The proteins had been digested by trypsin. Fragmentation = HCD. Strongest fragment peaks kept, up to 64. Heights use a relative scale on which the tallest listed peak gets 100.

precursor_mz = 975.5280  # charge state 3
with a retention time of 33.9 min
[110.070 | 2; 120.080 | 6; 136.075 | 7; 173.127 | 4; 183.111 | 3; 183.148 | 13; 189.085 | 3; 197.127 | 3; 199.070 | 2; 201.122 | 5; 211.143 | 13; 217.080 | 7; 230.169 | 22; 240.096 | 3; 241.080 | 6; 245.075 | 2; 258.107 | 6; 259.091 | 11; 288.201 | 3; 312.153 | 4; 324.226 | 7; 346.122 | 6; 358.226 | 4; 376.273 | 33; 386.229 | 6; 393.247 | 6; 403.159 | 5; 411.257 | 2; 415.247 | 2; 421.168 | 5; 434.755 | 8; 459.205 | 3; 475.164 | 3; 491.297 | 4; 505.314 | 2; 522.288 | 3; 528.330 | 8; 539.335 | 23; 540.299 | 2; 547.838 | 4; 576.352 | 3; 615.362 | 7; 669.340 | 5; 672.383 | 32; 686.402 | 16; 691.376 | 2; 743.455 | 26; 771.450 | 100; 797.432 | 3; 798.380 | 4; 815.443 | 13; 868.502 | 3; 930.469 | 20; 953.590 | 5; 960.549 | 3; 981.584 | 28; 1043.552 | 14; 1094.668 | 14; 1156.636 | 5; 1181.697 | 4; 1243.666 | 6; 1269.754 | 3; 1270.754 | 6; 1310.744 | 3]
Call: (tmt)-QGLSGVPILSEEELSLLDEFYK(tmt)
How sure: 0.99
Modified residues: a TMT 6/10/11-plex tag on the N-terminus and a TMT 6/10/11-plex tag on K22 | Precursor mass error: -7.3 ppm | Bonds covered: 19 of 21 | Neutral mass: 2923.562 Da
What each peak is:
120.080: imm(F)
136.075: imm(Y)
173.127: internal LS-28
183.111: internal LS-18
183.148: internal PI-28
189.085: internal SE-28
197.127: internal VP
199.070: internal SE-18
201.122: internal LS
211.143: internal PI
217.080: internal SE
230.169: intact tag
241.080: internal EE-18
245.075: internal DE
259.091: internal EE
324.226: internal PIL
346.122: internal SEE
358.226: b_1
376.273: y_1
411.257: internal PILS
415.247: b_2
459.205: internal LSEE
475.164: internal SEEE
528.330: b_3
539.335: y_2
540.299: internal PILSE
615.362: b_4
669.340: internal PILSEE
672.383: b_5
686.402: y_3
743.455: a_6
771.450: b_6
797.432: y_4-18
815.443: y_4
868.502: b_7
930.469: y_5
953.590: a_8
981.584: b_8
1043.552: y_6
1094.668: b_9
1156.636: y_7
1181.697: b_10
1243.666: y_8
1310.744: b_11